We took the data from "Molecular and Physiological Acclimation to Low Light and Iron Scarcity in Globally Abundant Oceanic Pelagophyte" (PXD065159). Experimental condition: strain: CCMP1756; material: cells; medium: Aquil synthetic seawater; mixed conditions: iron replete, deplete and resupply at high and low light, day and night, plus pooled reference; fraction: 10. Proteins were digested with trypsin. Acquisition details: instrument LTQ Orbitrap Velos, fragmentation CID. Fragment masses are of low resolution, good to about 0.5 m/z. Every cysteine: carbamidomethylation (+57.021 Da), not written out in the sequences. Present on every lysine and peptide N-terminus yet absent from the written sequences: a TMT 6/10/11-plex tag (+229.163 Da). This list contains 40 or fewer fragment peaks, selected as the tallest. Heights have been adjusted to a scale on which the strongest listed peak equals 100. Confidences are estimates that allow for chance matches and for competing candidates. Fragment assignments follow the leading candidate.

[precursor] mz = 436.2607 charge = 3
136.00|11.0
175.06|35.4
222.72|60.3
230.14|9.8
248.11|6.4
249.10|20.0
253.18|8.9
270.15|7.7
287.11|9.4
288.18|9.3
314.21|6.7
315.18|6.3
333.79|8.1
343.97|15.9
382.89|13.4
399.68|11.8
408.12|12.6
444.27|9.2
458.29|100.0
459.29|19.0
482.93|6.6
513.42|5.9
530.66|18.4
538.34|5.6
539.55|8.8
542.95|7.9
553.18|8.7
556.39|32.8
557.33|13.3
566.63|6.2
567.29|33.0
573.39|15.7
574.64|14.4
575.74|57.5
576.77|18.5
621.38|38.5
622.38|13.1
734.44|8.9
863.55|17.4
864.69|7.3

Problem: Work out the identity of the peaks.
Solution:
175.06 → y_1 +R
444.27 → y_3 +IR
222.72 → y_3^2
573.39 → y_4 +E
287.11 → y_4^2
343.97 → y_5^2 +I
482.93 → y_7^2 +DY
458.29 → b_2 +ID
621.38 → b_3 +Y
734.44 → b_4 +I
863.55 → b_5 +E
567.29 → b_7^2 +IR
314.21 → y_2-NH3
556.39 → y_4-NH3
136.00 → imm(Y)
459.29 → b_2 iso1
557.33 → y_4-NH3 iso1
622.38 → b_3 iso1
864.69 → b_5 iso1

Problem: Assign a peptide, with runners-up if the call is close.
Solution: {"IDYIEIRR": "99%"}

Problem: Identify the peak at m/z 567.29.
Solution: You are looking at b_7^2 at m/z 567.29, which corresponds to the first 7 residues (IDYIEIR), charge 2+.

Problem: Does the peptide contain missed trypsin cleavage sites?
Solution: Count: 1. Location: after R7.

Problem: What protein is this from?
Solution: RRM domain-containing protein (PECAL_1P25110, A0A8J2S8L0), residues 225 to 232.